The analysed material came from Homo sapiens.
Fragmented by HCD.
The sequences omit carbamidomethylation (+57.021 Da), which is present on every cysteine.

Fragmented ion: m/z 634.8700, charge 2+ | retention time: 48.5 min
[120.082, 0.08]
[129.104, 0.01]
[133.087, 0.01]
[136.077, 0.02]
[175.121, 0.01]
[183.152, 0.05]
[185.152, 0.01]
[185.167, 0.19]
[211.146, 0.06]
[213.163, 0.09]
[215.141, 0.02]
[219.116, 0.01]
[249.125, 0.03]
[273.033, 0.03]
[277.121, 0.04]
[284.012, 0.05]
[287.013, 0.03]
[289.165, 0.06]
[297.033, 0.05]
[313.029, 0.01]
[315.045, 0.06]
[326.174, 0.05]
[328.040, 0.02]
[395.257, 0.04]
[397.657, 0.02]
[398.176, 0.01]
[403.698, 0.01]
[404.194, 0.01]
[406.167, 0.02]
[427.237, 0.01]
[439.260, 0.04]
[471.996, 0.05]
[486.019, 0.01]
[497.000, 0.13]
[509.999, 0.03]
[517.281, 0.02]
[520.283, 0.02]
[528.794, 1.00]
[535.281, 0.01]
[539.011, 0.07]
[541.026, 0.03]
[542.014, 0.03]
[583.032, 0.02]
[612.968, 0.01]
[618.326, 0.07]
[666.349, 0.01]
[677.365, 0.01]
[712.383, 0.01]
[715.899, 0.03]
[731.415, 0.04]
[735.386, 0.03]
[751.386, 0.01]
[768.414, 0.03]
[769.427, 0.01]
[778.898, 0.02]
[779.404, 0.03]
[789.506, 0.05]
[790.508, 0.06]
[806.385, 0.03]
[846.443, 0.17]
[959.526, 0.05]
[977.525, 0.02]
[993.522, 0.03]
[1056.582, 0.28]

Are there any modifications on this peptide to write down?
Reportable modification: yes; deamidation on N5.

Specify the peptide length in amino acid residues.
A total of 11 residues.

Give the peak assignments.
y9++ = 528.794; y9 = 1056.582; a2 = 185.167; y7 = 846.443; b2 = 213.163; y5 = 618.326; y2 = 289.165; internal-IP = 211.146; y8 = 959.526; internal-IP-CO = 183.152; internal-PLN[Deamidated] = 326.174; y6 = 731.415; internal-IPLN[Deamidated] = 439.260; y9-NH3++ = 520.283; y4 = 517.281; internal-LT = 215.141; y1 = 175.121; y3 = 404.194

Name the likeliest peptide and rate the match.
  VIPLN[Deamidated]LTLDNR | 99%

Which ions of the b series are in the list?
b2.

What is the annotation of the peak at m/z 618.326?
Ion: y5. m/z: 618.326. Corresponds to the last 5 residues (TLDNR), charge 1+.

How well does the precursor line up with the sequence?
The computed m/z is 634.8641; the error is therefore +9.3 ppm.

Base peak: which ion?
You are looking at y9++ at m/z 528.794, which corresponds to the last 9 residues (PLNLTLDNR), charge 2+.